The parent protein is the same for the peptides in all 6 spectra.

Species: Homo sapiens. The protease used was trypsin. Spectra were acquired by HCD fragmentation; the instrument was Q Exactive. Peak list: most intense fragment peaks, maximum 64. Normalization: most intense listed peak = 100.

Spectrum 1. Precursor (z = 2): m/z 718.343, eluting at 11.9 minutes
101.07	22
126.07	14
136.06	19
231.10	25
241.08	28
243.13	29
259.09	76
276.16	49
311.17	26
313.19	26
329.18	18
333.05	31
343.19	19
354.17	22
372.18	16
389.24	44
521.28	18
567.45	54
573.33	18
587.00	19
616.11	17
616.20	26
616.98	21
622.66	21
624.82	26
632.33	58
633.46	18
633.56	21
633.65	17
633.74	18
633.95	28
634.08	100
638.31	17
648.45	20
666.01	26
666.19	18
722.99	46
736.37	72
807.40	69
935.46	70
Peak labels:
y3 +GAR[Label:13C(6)15N(4)] 313.19
y5 +AH 521.28
y7 +SQ 736.37
y8 +A 807.40
y9 +Q 935.46
b2 +EE 259.09
b2-H2O 241.08
a2 231.10
imm Q 101.07
Leading candidate: EELEQASQAHGAR[Label:13C(6)15N(4)]
How sure: very strong
Could also be: none

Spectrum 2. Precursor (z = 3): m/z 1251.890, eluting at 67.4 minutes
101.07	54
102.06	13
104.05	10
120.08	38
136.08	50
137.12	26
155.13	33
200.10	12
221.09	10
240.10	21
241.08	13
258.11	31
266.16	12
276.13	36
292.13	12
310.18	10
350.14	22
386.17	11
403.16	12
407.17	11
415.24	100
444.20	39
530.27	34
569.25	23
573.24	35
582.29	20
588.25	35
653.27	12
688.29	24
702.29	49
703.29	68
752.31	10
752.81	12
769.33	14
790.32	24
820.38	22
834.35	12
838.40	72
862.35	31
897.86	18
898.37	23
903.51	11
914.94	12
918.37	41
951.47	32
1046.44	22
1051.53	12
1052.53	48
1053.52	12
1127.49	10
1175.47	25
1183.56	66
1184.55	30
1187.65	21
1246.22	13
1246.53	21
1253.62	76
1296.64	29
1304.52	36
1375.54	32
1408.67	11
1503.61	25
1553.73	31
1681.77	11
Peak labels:
y1 +K[Label:13C(6)15N(2)] 155.13
y3 +C[Carbamidomethyl]E 444.20
y4 +E 573.24
y5 +E 702.29
y6 +K[Label:13C(6)15N(2)] 838.40
y7 +L 951.47
y8 +T 1052.53
y9 +M 1183.56
y10 +L 1296.64
y12 +EQ 1553.73
y14++ +FQ 914.94
b5 703.29
b6 +S 790.32
b7 +Q 918.37
b8 +Q 1046.44
b9 +E 1175.47
b9++ 588.25
b10 +E 1304.52
b11 +A 1375.54
b11++ 688.29
b12 +Q 1503.61
b12++ 752.31
b14++ +YG 862.35
b15++ +A 897.86
y1-H2O 137.12
y2-H2O 266.16
y6-H2O 820.38
a1 102.06
p-NH3+++ 1246.22
int. AQ 200.10
int. YG 221.09
int. QE-H2O 240.10
int. QE 258.11
int. FQ 276.13
int. QY 292.13
int. MFQ 407.17
imm Q 101.07
imm M 104.05
imm F 120.08
imm Y 136.08
b12++ M+1 752.81
b15++ M+1 898.37
Leading candidate: ER[Label:13C(6)15N(4)]YEDSQQEEAQYGAMFQEQLMTLK[Label:13C(6)15N(2)]EEC[Carbamidomethyl]EK[Label:13C(6)15N(2)]
How sure: very strong
Could also be: none

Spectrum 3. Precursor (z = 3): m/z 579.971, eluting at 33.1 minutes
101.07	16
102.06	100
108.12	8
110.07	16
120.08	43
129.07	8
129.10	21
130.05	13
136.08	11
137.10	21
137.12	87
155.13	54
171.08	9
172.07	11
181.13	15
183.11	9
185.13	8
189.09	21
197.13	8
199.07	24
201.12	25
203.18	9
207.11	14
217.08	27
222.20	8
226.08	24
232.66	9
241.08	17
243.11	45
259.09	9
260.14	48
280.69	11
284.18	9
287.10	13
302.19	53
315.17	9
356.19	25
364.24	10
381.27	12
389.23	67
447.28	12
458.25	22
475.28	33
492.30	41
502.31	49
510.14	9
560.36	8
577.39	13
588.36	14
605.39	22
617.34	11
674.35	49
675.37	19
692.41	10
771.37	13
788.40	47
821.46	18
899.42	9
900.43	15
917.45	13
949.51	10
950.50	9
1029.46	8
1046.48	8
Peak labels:
y1 +K[Label:13C(6)15N(2)] 155.13
y2 +F 302.19
y3 +S 389.23
y4 +L 502.31
y5 +D 617.34
y6 +G 674.35
y7 +N 788.40
y8 +E 917.45
b3 +K[Label:13C(6)15N(2)]IN 364.24
b4 +Q 492.30
b5 +L 605.39
b6 +S 692.41
b7 +E 821.46
b8 +E 950.50
y1-H2O 137.12
y2-H2O 284.18
y7-NH3 771.37
y8-NH3 900.43
y9-NH3 1029.46
b4-NH3 475.28
b5-NH3 588.36
a2 222.20
a5 577.39
int. NG 172.07
int. LS-H2O 183.11
int. SE-CO 189.09
int. SE-H2O 199.07
int. LS 201.12
int. SE 217.08
int. EE-H2O 241.08
int. NQ 243.11
int. EE 259.09
int. NGD 287.10
int. INQ 356.19
imm Q 101.07
imm E 102.06
imm F 120.08
Leading candidate: K[Label:13C(6)15N(2)]INQLSEENGDLSFK[Label:13C(6)15N(2)]
How sure: very strong
Could also be: none

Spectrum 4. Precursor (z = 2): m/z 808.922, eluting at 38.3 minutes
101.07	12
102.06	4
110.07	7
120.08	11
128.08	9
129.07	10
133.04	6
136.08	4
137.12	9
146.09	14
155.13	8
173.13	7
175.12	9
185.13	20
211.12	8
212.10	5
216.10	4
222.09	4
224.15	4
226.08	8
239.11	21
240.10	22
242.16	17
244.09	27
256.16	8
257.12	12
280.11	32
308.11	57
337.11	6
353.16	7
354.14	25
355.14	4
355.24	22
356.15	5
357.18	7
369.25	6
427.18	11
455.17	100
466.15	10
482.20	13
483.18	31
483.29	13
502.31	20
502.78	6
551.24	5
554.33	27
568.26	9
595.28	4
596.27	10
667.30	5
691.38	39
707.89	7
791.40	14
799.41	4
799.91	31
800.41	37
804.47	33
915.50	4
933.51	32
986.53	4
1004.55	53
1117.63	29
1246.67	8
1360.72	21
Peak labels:
y1 +R[Label:13C(6)15N(4)] 185.13
y2 +A 256.16
y3 +L 369.25
y4 +N 483.29
y5 +A 554.33
y6 +H 691.38
y7 +L 804.47
y8 +E 933.51
y9 +A 1004.55
y9++ 502.78
y10 +L 1117.63
y11 +E 1246.67
y12 +N 1360.72
b2 +QQ 257.12
y8-H2O 915.50
y9-H2O 986.53
b2-H2O 239.11
b2-NH3 240.10
b3-H2O 353.16
b3-NH3 354.14
b4-H2O 482.20
b4-NH3 483.18
b5-H2O 595.28
b5-NH3 596.27
b6-NH3 667.30
a1 101.07
p-H2O++ 799.91
p-NH3++ 800.41
int. NE-CO 216.10
int. NE-H2O 226.08
int. NE 244.09
int. NEL 357.18
imm E 102.06
imm H 110.07
Leading candidate: QQNELAELHANLAR[Label:13C(6)15N(4)]
How sure: very strong
Could also be: none

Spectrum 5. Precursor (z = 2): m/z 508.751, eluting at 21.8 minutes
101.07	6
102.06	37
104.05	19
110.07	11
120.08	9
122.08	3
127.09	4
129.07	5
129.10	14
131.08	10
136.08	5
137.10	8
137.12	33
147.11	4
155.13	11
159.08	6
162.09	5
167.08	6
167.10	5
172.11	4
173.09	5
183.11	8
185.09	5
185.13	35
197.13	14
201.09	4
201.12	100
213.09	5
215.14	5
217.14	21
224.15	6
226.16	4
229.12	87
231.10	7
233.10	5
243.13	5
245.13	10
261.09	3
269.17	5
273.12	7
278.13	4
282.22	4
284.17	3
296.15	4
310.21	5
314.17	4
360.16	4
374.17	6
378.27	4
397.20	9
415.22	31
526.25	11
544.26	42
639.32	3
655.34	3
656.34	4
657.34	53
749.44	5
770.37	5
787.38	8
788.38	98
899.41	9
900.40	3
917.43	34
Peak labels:
y1 +R[Label:13C(6)15N(4)] 185.13
y2 +E 314.17
y3 +T 415.22
y4 +E 544.26
y5 +L 657.34
y6 +M 788.38
y7 +E 917.43
b2 +VE 229.12
b3 +M 360.16
y4-H2O 526.25
y6-H2O 770.37
y7-H2O 899.41
y7-NH3 900.40
a2 201.12
int. ET-H2O 213.09
int. LE-CO 215.14
int. ML-CO 217.14
int. ET 231.10
int. EM-CO 233.10
int. LE 243.13
int. ML 245.13
int. EM 261.09
int. EML 374.17
imm E 102.06
imm M 104.05
Leading candidate: VEMLETER[Label:13C(6)15N(4)]
How sure: very strong
Could also be: none

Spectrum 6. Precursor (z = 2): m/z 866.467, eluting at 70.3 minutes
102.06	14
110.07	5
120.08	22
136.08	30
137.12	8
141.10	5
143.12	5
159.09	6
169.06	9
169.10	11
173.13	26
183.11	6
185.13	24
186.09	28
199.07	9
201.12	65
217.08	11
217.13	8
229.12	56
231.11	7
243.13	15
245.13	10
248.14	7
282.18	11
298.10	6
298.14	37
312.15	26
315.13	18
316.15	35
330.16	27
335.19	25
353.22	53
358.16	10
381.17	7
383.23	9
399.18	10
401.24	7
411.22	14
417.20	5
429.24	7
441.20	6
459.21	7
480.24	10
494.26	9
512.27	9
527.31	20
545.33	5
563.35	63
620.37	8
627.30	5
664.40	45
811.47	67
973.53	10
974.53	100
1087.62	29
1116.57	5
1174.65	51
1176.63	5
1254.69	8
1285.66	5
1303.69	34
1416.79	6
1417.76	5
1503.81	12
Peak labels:
y1 +R[Label:13C(6)15N(4)] 185.13
y3 +PA 353.22
y5 +PI 563.35
y6 +T 664.40
y7 +F 811.47
y8 +Y 974.53
y9 +L 1087.62
y10 +S 1174.65
y11 +E 1303.69
y13 +SL 1503.81
b2 +VE 229.12
b3 +S 316.15
b4 +L 429.24
b3-H2O 298.14
b4-H2O 411.22
b6-H2O 627.30
a2 201.12
a4 401.24
int. PA-CO 141.10
int. PA 169.10
int. ES-H2O 199.07
int. ES 217.08
int. LE 243.13
int. IPA 282.18
int. ESL-H2O 312.15
int. ESL 330.16
int. SLES 417.20
int. ESLE 459.21
imm E 102.06
imm F 120.08
imm Y 136.08
Leading candidate: VESLESLYFTPIPAR[Label:13C(6)15N(4)]
How sure: very strong
Could also be: none

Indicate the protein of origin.
Nuclear mitotic apparatus protein 1 (NUMA1, Q14980).